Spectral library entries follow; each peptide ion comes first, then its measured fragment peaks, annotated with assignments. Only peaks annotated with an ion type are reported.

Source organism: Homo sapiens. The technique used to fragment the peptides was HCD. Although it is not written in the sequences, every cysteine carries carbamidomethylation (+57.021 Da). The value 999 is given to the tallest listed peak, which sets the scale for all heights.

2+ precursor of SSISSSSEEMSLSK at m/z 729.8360
129.1024 62 y1-H2O
130.0862 40 y1-NH3
147.0765 86 a2
147.1128 70 y1
157.0607 44 b2-H2O
173.1286 120 SI-CO internal
175.0714 174 b2
183.1121 30 SI-H2O internal
201.1233 163 SI internal
234.1448 161 y2
260.1598 31 a3
270.1447 526 b3-H2O
288.1552 158 b3
347.2283 75 y3
357.1768 130 b4-H2O
375.1868 148 b4
434.2613 225 y4
444.2072 45 b5-H2O
565.3018 137 y5
694.3458 125 y6
720.8362 30 precursor-H2O^2
823.3882 125 y7
910.4180 289 y8
997.4517 439 y9
1066.4784 58 y10-H2O
1084.4832 527 y10
1153.5004 95 y11-H2O
1171.5151 999 y11
1284.5986 72 y12
Posterior probability: 99%

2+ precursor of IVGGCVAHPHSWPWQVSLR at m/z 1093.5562
110.0697 43 imm H
175.1183 142 y1
235.1182 74 HP internal
288.2021 117 y2
375.2333 81 y3
388.1627 35 GCVA internal
474.3026 55 y4
487.2318 64 b5
586.3011 41 b6
602.3616 28 y5
629.3407 73 a7
648.3325 29 y10^2
657.3385 82 b7
696.8595 49 y11^2
756.3842 85 y12-H2O^2
765.3896 44 y12^2
766.3999 326 a8
794.3948 541 b8
800.9075 49 y13^2
850.4453 32 y14^2
885.4909 337 y7
1028.5068 84 b10
1071.5706 112 y8
1084.5504 77 precursor-H2O^2
1097.5332 33 b11-H2O
1115.5394 56 b11
1158.6014 138 y9
1273.6240 29 a12
1283.6130 46 b12-H2O
1295.6566 92 y10
1301.6184 75 b12
1375.6934 42 y11-NH3
1392.7142 999 y11
1529.7726 121 y12
1600.8142 62 y13
Posterior probability: 99%